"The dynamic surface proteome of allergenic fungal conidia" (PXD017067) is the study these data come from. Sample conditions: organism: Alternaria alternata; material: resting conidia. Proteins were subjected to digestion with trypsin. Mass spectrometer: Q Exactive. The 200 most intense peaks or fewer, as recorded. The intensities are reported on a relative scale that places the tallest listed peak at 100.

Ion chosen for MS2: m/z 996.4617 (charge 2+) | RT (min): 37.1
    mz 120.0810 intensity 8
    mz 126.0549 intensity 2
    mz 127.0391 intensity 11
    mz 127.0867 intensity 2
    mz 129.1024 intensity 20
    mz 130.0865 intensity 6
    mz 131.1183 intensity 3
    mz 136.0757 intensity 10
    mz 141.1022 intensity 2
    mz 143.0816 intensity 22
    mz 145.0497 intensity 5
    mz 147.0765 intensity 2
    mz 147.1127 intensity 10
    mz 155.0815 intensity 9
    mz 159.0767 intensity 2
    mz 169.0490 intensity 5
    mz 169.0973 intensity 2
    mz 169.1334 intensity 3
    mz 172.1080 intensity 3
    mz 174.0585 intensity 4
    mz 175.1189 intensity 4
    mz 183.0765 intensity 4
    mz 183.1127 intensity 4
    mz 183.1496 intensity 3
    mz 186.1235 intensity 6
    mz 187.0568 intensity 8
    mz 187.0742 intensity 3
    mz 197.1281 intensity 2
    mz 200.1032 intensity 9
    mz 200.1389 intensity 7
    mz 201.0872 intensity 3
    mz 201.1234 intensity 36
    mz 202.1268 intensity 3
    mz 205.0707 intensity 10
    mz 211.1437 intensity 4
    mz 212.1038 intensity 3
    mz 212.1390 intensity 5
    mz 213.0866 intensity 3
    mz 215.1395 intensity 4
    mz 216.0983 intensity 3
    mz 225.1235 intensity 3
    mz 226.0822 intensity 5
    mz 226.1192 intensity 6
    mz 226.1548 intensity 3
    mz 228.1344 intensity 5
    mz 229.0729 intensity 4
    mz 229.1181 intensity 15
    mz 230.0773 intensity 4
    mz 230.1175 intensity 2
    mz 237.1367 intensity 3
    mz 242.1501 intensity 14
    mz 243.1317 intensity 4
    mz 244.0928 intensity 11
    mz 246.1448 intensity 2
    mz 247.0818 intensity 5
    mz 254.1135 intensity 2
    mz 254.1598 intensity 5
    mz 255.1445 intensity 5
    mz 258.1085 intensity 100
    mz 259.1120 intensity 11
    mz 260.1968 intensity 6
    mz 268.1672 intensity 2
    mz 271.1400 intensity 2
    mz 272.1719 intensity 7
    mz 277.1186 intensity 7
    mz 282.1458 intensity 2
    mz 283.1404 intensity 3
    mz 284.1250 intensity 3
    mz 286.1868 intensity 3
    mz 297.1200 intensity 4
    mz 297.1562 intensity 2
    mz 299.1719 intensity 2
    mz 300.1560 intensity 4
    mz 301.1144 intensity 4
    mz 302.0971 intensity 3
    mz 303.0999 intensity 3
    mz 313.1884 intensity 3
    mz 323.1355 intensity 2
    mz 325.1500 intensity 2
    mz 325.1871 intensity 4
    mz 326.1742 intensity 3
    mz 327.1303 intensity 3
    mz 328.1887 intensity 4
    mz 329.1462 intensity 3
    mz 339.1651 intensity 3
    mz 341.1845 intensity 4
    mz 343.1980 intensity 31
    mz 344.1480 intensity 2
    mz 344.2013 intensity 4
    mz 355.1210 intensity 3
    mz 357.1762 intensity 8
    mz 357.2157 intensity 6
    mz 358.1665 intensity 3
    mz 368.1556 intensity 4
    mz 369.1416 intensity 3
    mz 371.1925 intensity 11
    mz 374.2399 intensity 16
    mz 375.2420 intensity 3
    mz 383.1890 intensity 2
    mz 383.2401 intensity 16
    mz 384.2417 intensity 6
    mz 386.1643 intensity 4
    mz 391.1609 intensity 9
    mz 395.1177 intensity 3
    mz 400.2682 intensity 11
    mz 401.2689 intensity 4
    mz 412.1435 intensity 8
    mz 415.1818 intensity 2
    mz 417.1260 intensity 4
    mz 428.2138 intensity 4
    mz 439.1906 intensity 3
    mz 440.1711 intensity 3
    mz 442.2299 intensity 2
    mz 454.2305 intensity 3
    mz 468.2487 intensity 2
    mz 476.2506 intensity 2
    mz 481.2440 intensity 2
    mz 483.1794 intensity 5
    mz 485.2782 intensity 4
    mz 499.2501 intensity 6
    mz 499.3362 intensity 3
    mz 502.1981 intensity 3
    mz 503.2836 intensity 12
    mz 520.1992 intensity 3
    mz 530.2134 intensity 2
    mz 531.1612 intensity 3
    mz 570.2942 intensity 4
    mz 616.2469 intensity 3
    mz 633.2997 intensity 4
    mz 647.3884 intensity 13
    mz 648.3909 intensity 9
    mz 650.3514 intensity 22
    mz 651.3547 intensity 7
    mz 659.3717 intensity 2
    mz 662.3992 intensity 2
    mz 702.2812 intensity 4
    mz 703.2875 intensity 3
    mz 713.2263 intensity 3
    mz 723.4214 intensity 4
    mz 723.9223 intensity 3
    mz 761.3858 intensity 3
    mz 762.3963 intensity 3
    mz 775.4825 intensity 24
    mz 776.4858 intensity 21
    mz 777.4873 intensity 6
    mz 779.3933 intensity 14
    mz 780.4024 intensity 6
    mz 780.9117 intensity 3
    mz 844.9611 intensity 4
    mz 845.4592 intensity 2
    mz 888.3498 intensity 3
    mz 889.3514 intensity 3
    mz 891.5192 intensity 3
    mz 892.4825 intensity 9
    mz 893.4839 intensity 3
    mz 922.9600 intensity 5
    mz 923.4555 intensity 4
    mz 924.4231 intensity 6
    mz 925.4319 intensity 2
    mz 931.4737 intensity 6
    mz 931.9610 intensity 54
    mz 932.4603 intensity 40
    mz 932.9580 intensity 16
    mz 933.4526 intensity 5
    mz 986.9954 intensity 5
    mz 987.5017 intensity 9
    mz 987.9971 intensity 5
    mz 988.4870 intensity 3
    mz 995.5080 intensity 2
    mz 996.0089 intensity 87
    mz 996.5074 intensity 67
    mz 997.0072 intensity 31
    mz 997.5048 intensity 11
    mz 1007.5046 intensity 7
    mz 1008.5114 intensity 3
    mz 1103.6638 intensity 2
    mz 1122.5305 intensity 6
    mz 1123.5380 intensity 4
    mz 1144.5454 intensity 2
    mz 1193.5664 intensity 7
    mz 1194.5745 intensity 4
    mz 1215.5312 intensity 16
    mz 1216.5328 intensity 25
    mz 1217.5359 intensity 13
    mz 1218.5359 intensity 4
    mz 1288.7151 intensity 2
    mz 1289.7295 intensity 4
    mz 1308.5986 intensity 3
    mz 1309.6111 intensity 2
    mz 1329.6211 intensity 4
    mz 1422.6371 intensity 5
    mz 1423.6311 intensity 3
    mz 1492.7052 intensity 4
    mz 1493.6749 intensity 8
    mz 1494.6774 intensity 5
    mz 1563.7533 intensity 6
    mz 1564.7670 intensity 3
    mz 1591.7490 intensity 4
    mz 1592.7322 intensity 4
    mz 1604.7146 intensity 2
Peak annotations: 147.11 y1 +K, 260.20 y2 +I, 374.24 y3 +N, 503.28 y4 +E, 650.35 y5 +F, 779.39 y6 +E, 892.48 y7 +I, 1007.50 y8 +D, 1122.53 y9 +D, 1193.57 y10 +A, 1308.60 y11 +D, 1422.64 y12 +N, 1493.67 y13 +A, 143.08 b2 +AA, 258.11 b3 +D, 371.19 b4 +I, 499.25 b5 +Q, 570.29 b6 +A, 129.10 y1-H2O, 130.09 y1-NH3, 357.22 y3-NH3, 761.39 y6-H2O, 1604.71 y14-NH3, 481.24 b5-H2O, 343.20 a4, 300.16 internal ADI, 301.11 internal AND, 302.10 internal DAD, 313.19 internal IQA, 344.15 internal DDI, 357.18 internal DIQ, 391.16 internal FEN, 415.18 internal ADDI, 417.13 internal DADD, 428.21 internal ADIQ, 120.08 immonium F, 259.11 b3 13C, 344.20 a4 13C, 375.24 y3 13C, 651.35 y5 13C, 780.40 y6 13C, 893.48 y7 13C, 1008.51 y8 13C, 1123.54 y9 13C, 1194.57 y10 13C, 1309.61 y11 13C, 1423.63 y12 13C, 1494.68 y13 13C
Potential peptides:
1. AADIQANDADDIEFENIK 99%
Precursor mass error: -1.6 ppm
Explained intensity: 30%
Bond coverage: 16 of 17
From protein: Cofilin (AA0117_g4037, A0A177DJS2)
Protein positions: 127-144
Precursor neutral mass: 1990.909 Da
Peptide ends: one end was not made by the enzyme
Residues whose order the peaks leave open: none